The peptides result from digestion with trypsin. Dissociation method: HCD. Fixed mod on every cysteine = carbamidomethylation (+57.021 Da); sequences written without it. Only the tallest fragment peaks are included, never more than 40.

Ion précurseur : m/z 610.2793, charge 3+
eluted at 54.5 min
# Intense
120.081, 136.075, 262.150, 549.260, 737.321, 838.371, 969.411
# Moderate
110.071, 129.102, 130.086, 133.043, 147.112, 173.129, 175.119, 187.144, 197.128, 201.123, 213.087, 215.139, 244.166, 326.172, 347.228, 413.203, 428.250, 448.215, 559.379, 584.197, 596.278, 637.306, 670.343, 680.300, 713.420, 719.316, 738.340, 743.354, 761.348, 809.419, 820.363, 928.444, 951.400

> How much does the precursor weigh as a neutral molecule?
Taking the proton mass 1.00728 off the m/z and then multiplying by 3 gives 1827.816 Da.

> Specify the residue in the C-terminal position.
Arginine (R).

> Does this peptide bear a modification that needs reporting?
Modifications to report: none.

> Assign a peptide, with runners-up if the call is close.
  ITESIGCVMTGMTADSR | 99%

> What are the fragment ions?
133.04 -> immonium C(cam) | 173.13 -> internal SI-CO | 175.12 -> y1 | 187.14 -> a2 | 197.13 -> b2-H2O | 201.12 -> internal SI | 215.14 -> b2 | 262.15 -> y2 | 326.17 -> b3-H2O | 413.20 -> b4-H2O | 448.22 -> y4 | 549.26 -> y5 | 680.30 -> y6 | 719.32 -> y7-H2O | 737.32 -> y7 | 761.35 -> b7 | 820.36 -> y8-H2O | 838.37 -> y8 | 951.40 -> y9-H2O | 969.41 -> y9

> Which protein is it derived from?
Proteasome subunit alpha type-6 (Psma6, Q9QUM9, Mus musculus), residues 72 to 88.

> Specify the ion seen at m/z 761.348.
The annotation at m/z 761.348 is b7, which stands for the first 7 residues (ITESIGC), charge 1+.